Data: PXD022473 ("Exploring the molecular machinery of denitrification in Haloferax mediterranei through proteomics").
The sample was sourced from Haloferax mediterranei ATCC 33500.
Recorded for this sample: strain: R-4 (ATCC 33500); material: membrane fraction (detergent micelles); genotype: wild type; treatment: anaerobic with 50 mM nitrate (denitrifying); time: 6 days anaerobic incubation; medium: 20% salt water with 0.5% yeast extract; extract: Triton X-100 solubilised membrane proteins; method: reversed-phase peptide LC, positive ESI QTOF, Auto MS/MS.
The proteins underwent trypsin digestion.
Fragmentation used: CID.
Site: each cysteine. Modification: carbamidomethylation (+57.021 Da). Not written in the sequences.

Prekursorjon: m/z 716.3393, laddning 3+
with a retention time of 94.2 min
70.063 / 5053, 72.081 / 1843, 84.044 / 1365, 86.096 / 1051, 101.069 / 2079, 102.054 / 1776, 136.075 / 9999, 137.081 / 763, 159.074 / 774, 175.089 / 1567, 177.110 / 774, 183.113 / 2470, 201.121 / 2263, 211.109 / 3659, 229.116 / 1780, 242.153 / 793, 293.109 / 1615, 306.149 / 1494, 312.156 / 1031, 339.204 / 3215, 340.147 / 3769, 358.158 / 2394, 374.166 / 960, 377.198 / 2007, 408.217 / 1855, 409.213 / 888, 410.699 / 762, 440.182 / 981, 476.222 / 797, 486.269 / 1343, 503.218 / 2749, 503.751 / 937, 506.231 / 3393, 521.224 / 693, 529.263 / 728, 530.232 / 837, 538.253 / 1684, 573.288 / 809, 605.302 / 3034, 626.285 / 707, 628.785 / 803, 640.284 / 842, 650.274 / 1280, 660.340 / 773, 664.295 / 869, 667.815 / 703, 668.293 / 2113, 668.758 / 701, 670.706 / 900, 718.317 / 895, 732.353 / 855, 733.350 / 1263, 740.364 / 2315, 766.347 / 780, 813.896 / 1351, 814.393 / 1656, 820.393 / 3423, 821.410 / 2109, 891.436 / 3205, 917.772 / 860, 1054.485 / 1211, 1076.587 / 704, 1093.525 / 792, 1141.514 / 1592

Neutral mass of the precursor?
2145.996 Da [(m/z − 1.00728) × 3].

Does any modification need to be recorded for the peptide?
No.

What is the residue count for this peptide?
18 amino acid residues.

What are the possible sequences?
1) EVEYFPLQSYASQVEAMR (99%)

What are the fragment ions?
70.063 = imm P, 72.081 = imm V, 84.044 = imm E-H2O, 86.096 = imm L/I, 101.069 = imm Q, 102.054 = a1, 136.075 = imm Y, 137.081 = imm Y 13C, 159.074 = int(AS), 201.121 = a2, 211.109 = b2-H2O, 229.116 = b2, 293.109 = int(EY), 340.147 = b3-H2O, 358.158 = b3, 377.198 = y3, 410.699 = y7²⁺, 440.182 = int(EYF), 486.269 = int(FPLQ), 503.218 = b4-H2O, 506.231 = y4, 521.224 = b4, 605.302 = y5, 626.285 = y11-H2O²⁺, 650.274 = b5-H2O, 668.293 = b5, 733.350 = y6, 740.364 = y13²⁺, 813.896 = y14²⁺, 814.393 = y14²⁺ 13C, 820.393 = y7, 891.436 = y8, 1054.485 = y9, 1093.525 = b9, 1141.514 = y10

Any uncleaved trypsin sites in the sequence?
No missed cleavages.